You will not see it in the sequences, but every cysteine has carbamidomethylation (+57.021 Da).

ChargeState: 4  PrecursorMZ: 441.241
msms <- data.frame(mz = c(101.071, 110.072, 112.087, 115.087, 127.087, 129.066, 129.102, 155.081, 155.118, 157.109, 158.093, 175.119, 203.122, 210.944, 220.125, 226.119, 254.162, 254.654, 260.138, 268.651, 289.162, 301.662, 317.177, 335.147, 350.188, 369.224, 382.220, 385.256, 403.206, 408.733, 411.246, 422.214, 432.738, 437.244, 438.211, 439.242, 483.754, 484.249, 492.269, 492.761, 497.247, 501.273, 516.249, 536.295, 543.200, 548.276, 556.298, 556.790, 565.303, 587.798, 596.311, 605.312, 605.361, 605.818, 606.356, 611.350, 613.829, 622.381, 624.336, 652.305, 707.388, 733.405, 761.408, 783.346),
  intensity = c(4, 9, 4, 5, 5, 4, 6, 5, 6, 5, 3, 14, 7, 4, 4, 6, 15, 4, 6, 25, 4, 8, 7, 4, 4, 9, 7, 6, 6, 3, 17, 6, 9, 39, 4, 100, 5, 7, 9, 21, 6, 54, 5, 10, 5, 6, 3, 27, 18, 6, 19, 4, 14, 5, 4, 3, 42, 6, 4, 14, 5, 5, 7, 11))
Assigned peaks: {"175.119": "y(1)", "369.224": "y(3)", "622.381": "y(5)", "408.733": "y(7)++", "437.244": "y(8)++", "501.273": "y(9)++", "565.303": "y(10)++", "613.829": "y(11)++", "254.162": "b(2)", "382.220": "b(3)", "439.242": "b(4)", "220.125": "b(4)++", "536.295": "b(5)", "268.651": "b(5)++", "317.177": "b(6)++", "761.408": "b(7)", "157.109": "y(1)-H2O", "158.093": "y(1)-NH3", "254.654": "y(4)-NH3++", "492.761": "y(9)-NH3++", "556.790": "y(10)-NH3++", "605.312": "y(11)-NH3++", "422.214": "b(4)-NH3", "260.138": "b(5)-NH3++", "411.246": "a(4)", "127.087": "internal GP-CO", "155.081": "internal GP", "226.119": "internal PQ", "101.071": "imm Q", "110.072": "imm H", "112.087": "imm R-NH3", "605.818": "y(11)-NH3++ M+1"}
Ranked matches:
  RPQGPPQQGGHPRPPR: 99%
PTMs: none
Molecular formula: C75H120N30O20
Theoretical neutral mass: 1760.9295 Da
Explained intensity: 70%
Species: Homo sapiens
Neutral mass: 1760.935 Da

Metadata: The analysed material came from Homo sapiens. The sample: material: stimulated saliva; extract: LysC and trypsin digest; method: nano-LC C18 reversed phase, Q Exactive HF, top12 DDA HCD. Note that fragmentation was by HCD.